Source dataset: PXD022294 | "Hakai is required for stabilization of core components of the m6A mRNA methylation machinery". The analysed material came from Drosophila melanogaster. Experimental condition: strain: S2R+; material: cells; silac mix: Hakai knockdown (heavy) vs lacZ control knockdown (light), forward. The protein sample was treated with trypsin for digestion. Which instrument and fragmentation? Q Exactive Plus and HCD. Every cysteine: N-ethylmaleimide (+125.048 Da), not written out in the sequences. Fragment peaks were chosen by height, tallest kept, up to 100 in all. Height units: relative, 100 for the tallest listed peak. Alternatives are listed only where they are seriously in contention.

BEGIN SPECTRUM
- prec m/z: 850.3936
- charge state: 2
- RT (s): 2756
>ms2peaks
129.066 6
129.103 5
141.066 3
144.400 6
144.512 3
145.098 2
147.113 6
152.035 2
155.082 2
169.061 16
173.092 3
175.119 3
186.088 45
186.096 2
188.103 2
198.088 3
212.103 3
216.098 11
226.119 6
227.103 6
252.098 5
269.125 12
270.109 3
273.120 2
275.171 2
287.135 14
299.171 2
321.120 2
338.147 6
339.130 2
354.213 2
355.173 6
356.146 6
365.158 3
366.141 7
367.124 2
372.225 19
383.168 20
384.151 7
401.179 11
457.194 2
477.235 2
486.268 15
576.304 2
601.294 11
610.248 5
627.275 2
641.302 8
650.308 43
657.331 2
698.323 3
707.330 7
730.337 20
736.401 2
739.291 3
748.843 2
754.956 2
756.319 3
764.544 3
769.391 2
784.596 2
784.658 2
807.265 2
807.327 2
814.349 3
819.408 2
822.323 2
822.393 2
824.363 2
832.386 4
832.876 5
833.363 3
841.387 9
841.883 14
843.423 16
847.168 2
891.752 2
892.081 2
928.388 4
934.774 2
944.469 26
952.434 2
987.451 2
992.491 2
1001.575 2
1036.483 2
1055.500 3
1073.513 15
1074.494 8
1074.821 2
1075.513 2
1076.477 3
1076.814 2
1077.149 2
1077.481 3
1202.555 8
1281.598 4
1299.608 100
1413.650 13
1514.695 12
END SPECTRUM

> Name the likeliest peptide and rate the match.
{"GQTNPEETLEDNPQK": "99%"}

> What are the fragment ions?
y1: 147.113
y2: 275.171
y3: 372.225
y4: 486.268
y5: 601.294
y6: 730.337
y7: 843.423
y8: 944.469
y9: 1073.513
y10: 1202.555
y11: 1299.608
y11++: 650.308
y12: 1413.650
y12++: 707.330
y13: 1514.695
b2: 186.088
b3: 287.135
b4: 401.179
b6: 627.275
b7: 756.319
y1-H2O: 129.103
y3-H2O: 354.213
y9-H2O: 1055.500
y11-H2O: 1281.598
y11-H2O++: 641.302
y12-H2O++: 698.323
y13-H2O++: 748.843
b2-NH3: 169.061
b3-H2O: 269.125
b3-NH3: 270.109
b4-H2O: 383.168
b4-NH3: 384.151
b6-NH3: 610.248
b7-NH3: 739.291
b9-H2O: 952.434
precursor-H2O++: 841.387
precursor-NH3++: 841.883
TN-CO internal: 188.103
TN-H2O internal: 198.088
NP internal: 212.103
TN internal: 216.098
PQ internal: 226.119
PE internal: 227.103
PEE internal: 356.146
PEET internal: 457.194